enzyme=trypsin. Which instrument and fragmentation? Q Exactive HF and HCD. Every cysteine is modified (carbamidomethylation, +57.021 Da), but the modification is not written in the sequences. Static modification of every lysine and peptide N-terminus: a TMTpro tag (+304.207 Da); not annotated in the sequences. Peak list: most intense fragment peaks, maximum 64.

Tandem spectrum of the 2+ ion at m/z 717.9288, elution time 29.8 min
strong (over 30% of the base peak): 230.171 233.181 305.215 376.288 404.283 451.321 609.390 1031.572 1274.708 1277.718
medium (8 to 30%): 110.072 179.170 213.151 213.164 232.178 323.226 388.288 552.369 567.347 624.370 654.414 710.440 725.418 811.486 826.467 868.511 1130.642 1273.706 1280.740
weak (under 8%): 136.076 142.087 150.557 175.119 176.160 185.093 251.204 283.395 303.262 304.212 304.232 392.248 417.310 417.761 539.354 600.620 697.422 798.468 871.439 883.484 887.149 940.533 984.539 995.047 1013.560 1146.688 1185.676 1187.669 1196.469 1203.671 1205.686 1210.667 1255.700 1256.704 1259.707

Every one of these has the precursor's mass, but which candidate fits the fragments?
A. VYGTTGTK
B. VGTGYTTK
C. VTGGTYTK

A, i.e. VYGTTGTK.

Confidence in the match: near certain
Peak labels:
mz,ion
136.076,imm Y
305.215,cleaved tag
376.288,a1
404.283,b1
451.321,y1
539.354,a2
552.369,y2
567.347,b2
609.390,y3
624.370,b3
697.422,a4
710.440,y4
725.418,b4
798.468,a5
811.486,y5
826.467,b5
868.511,y6
883.484,b6
984.539,b7
1013.560,y7-H2O
1031.572,y7